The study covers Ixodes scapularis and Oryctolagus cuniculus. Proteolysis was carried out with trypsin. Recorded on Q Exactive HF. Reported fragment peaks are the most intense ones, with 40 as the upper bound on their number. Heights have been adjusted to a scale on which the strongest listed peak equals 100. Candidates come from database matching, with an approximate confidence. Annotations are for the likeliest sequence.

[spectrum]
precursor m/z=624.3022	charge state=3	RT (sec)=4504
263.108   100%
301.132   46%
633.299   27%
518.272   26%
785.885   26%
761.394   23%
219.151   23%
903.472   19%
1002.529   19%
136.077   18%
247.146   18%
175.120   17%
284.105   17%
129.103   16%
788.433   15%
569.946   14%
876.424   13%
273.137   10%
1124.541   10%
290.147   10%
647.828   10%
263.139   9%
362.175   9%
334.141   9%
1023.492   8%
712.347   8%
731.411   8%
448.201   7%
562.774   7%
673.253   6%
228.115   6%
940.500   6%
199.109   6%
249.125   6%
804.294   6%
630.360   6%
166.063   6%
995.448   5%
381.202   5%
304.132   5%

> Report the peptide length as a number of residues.
Residue count: 16.

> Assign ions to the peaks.
m/z 175.120: y1
m/z 518.272: y5
m/z 633.299: y6
m/z 761.394: y7
m/z 381.202: y7²⁺
m/z 876.424: y8
m/z 1023.492: y9
m/z 1124.541: y10
m/z 562.774: y10²⁺
m/z 647.828: y12²⁺
m/z 712.347: y13²⁺
m/z 785.885: y14²⁺
m/z 569.946: y15³⁺
m/z 301.132: b2
m/z 448.201: b3
m/z 273.137: a2
m/z 249.125: internal-TF
m/z 334.141: internal-FEG
m/z 136.077: Imm-Y

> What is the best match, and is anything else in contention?
#1 YHFEGLTFDKDGNTAR (0.99)